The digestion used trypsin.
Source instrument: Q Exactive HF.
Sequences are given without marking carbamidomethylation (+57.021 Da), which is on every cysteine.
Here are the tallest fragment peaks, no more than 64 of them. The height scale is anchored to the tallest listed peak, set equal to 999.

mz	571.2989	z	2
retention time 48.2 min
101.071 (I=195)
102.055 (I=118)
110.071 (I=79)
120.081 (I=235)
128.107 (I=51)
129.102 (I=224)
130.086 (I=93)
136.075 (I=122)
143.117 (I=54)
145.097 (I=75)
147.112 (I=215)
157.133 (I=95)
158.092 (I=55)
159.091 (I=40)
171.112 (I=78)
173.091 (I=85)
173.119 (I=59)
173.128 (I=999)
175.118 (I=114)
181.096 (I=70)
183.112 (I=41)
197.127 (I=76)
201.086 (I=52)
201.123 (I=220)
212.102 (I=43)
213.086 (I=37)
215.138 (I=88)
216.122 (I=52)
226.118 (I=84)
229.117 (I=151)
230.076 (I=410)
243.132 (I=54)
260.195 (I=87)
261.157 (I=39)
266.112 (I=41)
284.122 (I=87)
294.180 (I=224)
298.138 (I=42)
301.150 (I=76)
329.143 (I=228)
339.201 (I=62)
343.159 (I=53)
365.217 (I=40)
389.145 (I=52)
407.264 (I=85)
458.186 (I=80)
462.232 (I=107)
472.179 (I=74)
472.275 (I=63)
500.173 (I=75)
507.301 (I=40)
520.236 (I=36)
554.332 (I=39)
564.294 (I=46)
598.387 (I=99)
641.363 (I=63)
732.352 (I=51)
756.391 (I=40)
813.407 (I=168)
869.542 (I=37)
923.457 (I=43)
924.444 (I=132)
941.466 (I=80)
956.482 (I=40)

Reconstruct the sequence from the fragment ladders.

Given a precursor m/z of 571.2989 and a charge of 2+, the neutral mass equals 1140.583 Da.

y-ion ladder, read starting at the C-terminus, from H2O plus a proton (19.018):
y1 147.112: +128.094 = K
y2 294.180: +147.068 = F
y3 407.264: +113.084 = L/I
y4 554.332: +147.068 = F
y5 641.363: +87.031 = S
y6 756.391: +115.028 = D
y7 813.407: +57.016 = G
y8 941.466: +128.059 = Q
The gap from the last y ion to the whole peptide (MH+) is 200.12, which corresponds to a gap that may be L/I + S, or T + V (this step gives no order)

Result: [gap 200.12]QGDSFLFK, incomplete where a mass is shown. Read L as L or I.

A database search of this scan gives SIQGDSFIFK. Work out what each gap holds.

SI accounts for the 200.12 gap (calc. 200.116).
Peptide mass: 1140.582 Da (calculated).

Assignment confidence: confident
Fragment ions:
m/z 101.071: imm(Q)
m/z 120.081: imm(F)
m/z 129.102: y_1-H2O
m/z 130.086: y_1-NH3
m/z 147.112: y_1
m/z 173.128: a_2
m/z 183.112: b_2-H2O
m/z 201.123: b_2
m/z 261.157: int. FI
m/z 294.180: y_2
m/z 407.264: y_3
m/z 462.232: y_8-H2O^2
m/z 554.332: y_4
m/z 641.363: y_5
m/z 756.391: y_6
m/z 813.407: y_7
m/z 923.457: y_8-H2O
m/z 924.444: y_8-NH3
m/z 941.466: y_8